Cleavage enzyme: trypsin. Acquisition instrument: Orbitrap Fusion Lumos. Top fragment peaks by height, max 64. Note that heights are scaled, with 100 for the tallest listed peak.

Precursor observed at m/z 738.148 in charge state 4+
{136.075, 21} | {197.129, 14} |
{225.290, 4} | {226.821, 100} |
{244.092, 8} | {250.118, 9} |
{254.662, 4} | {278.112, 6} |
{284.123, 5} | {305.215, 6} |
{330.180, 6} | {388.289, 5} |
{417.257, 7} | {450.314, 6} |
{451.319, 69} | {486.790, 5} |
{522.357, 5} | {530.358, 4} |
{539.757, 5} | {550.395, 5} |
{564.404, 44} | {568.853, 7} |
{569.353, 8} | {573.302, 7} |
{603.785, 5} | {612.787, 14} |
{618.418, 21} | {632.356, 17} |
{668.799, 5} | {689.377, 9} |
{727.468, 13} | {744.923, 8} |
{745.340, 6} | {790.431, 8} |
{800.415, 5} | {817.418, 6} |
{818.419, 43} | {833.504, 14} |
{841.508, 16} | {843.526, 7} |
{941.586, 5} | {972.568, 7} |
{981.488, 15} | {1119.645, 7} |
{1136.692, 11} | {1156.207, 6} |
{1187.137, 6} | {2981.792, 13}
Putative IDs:
1. [TMTpro]-PTEGEYNEEFSLLPVVNYLK[TMTpro] [0.90]
Elemental formula: C124[13C]14H211N25[15N]4O41; Share of listed intensity explained: 54%; Backbone bonds with an ion: 9 of 19
Fragment ions:
- 451.32: y1
- 564.40: y2
- 727.47: y3
- 841.51: y4
- 1136.69: y7
- 568.85: y7²⁺
- 632.36: b3
- 689.38: b4
- 818.42: b5
- 981.49: b6
- 800.42: b5-H2O
- 790.43: a5
- 197.13: int(PV)
- 244.09: int(NE)
- 250.12: int(YN-CO)
- 278.11: int(YN)
- 573.30: int(PVVNY)
- 136.08: Imm-Y
- 305.22: whole tag
- 569.35: y7²⁺ isotope